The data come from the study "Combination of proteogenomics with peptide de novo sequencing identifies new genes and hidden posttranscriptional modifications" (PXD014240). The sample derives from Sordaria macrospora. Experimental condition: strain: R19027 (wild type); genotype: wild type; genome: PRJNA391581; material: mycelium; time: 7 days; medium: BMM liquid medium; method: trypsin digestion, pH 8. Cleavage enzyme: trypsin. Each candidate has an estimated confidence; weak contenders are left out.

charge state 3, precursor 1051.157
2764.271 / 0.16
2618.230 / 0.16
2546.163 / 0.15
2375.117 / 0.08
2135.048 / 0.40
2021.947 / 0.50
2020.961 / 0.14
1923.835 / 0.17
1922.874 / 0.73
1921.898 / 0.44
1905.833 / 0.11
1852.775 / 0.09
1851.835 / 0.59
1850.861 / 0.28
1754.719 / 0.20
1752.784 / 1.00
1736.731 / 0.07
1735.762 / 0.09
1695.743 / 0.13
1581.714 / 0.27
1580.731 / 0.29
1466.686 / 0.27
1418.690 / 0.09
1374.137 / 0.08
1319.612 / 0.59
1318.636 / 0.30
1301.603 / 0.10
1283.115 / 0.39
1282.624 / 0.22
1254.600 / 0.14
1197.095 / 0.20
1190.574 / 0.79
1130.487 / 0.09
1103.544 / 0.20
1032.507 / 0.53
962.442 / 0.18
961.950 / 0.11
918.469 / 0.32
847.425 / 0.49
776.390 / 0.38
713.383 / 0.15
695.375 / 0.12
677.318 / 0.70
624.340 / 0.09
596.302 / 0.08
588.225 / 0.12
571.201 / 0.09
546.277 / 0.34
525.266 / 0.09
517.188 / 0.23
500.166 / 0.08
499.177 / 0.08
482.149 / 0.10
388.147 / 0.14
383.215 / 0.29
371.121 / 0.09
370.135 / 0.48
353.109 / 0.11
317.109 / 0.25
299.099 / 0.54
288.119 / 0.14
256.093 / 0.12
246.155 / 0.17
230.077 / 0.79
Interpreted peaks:
246.16: y2 +AR
383.22: y3 +H
546.28: y4 +Y
677.32: y5 +M
776.39: y6 +V
847.43: y7 +A
918.47: y8 +A
1032.51: y9 +N
1103.54: y10 +A
1190.57: y11 +S
1319.61: y12 +E
1466.69: y13 +F
1580.73: y14 +N
1695.74: y15 +D
1752.78: y16 +G
1851.84: y17 +V
1922.87: y18 +A
961.95: y18++
2021.95: y19 +V
2135.05: y20 +L
1282.62: y25++
2764.27: y27 +EA
230.08: b2 +ND
317.11: b3 +S
388.15: b4 +A
517.19: b5 +E
588.23: b6 +A
1130.49: b12
1301.60: y12-H2O
1735.76: y16-NH3
1905.83: y18-NH3
2375.12: y23-NH3
2618.23: y26-NH3
1374.14: y27-NH3++
299.10: b3-H2O
370.14: b4-H2O
371.12: b4-NH3
499.18: b5-H2O
500.17: b5-NH3
571.20: b6-NH3
288.12: int(SAE)
1283.12: y25++ isotope
Best hit: NDSAEAGN(+0.98)GTVLVAVGDNFESANAAVMYHAR [0.55]; or NDSAEAGNGTVLVAVGDNFESANAAVMYHAR as its M+1 isotope [0.25]
Neutral mass: 3150.449 Da